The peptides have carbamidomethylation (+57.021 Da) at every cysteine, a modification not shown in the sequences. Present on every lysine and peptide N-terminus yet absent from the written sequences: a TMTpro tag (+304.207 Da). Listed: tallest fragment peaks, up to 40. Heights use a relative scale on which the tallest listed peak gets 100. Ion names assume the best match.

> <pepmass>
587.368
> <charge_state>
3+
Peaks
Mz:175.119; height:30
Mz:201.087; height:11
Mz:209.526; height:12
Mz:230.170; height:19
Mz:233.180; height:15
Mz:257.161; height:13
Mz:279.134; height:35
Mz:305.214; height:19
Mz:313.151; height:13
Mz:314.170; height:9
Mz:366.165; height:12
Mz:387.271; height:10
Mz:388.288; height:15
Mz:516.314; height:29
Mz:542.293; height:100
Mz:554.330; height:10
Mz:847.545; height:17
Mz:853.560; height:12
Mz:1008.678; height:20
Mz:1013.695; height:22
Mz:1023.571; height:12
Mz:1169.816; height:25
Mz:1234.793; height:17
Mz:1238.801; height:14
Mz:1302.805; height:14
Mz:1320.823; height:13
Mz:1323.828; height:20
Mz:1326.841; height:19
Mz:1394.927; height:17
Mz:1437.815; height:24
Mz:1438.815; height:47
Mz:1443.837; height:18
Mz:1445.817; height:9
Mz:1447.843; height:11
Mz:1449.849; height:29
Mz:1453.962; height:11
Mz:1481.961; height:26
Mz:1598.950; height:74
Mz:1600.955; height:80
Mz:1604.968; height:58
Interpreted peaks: 279.134 is y2 +PY, 366.165 is y3 +S, 1023.571 is y6 +KPQ, 1169.816 is b2 +KK, 1394.927 is b4 +PQ, 1481.961 is b5 +S, 1453.962 is a5, 305.214 is whole tag
Peptide matches:
- KKPQSPY (confidence 0.55)
- another sequence or form (confidence 0.45)

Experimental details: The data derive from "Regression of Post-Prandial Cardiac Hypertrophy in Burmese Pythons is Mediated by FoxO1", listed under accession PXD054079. Material from Python bivittatus was analysed. Conditions of this sample: material: heart ventricle tissue; mixed: pooled feeding timepoints (TMT multiplex). For digestion, trypsin was used. The instrument used was Q Exactive HF-X. These are deconvoluted peaks, so an ion of higher charge, the precursor included, can appear at its 1+ m/z.